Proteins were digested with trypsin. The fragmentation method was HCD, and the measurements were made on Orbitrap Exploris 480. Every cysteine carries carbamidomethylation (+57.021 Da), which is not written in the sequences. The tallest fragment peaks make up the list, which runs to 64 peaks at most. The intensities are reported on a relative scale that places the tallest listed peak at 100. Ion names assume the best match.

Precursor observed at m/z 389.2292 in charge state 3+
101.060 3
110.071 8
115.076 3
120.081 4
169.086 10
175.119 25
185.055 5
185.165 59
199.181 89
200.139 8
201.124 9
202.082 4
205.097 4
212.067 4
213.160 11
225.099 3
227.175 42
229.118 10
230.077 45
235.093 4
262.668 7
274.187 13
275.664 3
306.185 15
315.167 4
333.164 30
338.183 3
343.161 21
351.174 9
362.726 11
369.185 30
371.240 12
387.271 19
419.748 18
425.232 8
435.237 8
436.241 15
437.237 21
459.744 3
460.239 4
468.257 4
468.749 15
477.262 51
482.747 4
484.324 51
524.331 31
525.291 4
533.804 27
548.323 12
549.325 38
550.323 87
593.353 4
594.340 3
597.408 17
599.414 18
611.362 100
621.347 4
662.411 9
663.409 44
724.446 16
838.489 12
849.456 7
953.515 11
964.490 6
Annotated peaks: 175.119: y1+, 274.187: y2+, 387.271: y3+, 524.331: y4+, 262.668: y4++, 611.362: y5+, 306.185: y5++, 724.446: y6+, 362.726: y6++, 838.489: y7+, 419.748: y7++, 953.515: y8+, 477.262: y8++, 533.804: y9++, 213.160: b2+, 593.353: y5-H2O+, 594.340: y5-NH3+, 468.257: y8-H2O++, 468.749: y8-NH3++, 525.291: y9-NH3++, 185.165: a2+, 315.167: internal-NIS, 338.183: internal-ISH, 343.161: internal-LDN, 110.071: Imm-H
Likeliest peptide: VLDNISHIVR (confident)
Modified residues: none
Elemental formula: C51H88N16O15
Mass error: +3.7 ppm
Intensity explained: 42%
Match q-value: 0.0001
Precursor neutral mass: 1164.666 Da